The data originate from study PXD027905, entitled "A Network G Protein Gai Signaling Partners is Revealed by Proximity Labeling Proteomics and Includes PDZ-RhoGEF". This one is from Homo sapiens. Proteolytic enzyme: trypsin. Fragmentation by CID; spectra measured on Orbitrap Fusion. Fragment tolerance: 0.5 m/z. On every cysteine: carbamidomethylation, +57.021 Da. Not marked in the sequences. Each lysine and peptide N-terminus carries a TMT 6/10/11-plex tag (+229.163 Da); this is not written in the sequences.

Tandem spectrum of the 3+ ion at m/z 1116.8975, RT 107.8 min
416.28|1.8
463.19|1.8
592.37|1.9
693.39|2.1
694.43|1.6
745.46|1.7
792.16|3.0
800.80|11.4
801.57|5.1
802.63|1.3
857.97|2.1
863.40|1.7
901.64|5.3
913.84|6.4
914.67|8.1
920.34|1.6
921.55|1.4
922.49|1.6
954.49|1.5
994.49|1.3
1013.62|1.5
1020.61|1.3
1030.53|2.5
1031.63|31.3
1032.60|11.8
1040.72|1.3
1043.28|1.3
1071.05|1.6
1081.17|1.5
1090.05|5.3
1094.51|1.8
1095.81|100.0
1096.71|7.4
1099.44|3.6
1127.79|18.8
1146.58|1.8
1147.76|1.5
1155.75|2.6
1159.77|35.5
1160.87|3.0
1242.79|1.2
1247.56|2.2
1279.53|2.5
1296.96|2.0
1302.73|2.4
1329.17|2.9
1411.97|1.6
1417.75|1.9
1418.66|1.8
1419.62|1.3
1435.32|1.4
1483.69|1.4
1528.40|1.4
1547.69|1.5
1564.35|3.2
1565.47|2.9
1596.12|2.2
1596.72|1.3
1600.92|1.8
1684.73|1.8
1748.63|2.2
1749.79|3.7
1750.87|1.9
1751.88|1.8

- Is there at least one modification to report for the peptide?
  Reportable modification: yes; oxidation on M6.

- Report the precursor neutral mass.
  M = (m/z − 1.00728) × 3 = 3347.671 Da.

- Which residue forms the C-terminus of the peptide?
  Residue: lysine (K).

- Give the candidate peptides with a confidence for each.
  GEVTEM[Oxidation]FSYEESNPKDPAAVTESK
Assignment confidence: firm

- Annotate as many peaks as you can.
  693.39 y4, 1031.63 y8, 800.80 y11++, 857.97 y12++, 901.64 y13++, 1030.53 y15++, 1155.75 y17++, 1302.73 y19++, 1748.63 b13, 1159.77 b16++, 1279.53 b19++, 914.67 b14-H2O++, 1032.60 y8 M+1

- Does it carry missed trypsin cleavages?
  1, on the C-terminal side of K15.

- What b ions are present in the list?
  b13, b16 and b19.

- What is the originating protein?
  Signal peptide peptidase (HM13, Q8TCT9), residues 338 to 361.